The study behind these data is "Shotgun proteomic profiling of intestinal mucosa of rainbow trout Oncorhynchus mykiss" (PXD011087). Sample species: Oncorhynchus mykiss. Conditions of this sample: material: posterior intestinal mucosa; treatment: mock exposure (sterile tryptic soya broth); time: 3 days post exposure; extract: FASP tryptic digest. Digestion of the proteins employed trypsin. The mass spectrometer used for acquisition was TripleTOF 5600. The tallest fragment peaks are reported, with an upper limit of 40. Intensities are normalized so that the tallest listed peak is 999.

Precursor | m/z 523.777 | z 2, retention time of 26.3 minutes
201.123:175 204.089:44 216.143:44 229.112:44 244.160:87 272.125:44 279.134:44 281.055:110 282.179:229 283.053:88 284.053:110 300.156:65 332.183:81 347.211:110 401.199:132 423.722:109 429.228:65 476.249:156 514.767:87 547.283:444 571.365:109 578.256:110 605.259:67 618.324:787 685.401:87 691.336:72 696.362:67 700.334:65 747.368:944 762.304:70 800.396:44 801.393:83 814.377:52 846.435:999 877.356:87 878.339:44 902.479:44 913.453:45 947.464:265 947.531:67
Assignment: VTVEAAEATR (confidence 99%)
Chemical formula: C43H75N13O17
Share of listed intensity explained: 62%
Backbone bonds with an ion: 5 of 9
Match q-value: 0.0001
Neutral mass: 1045.539 Da
Order not shown by the fragments: V1-T2, E7-R10
Assignments:
ion	m/z
y8	846.435
y7	747.368
y6	618.324
y5	547.283
b3-18	282.179
b2	201.123
y4	476.249
y8(2+)	423.722
internal VEA	300.156
internal EAA	272.125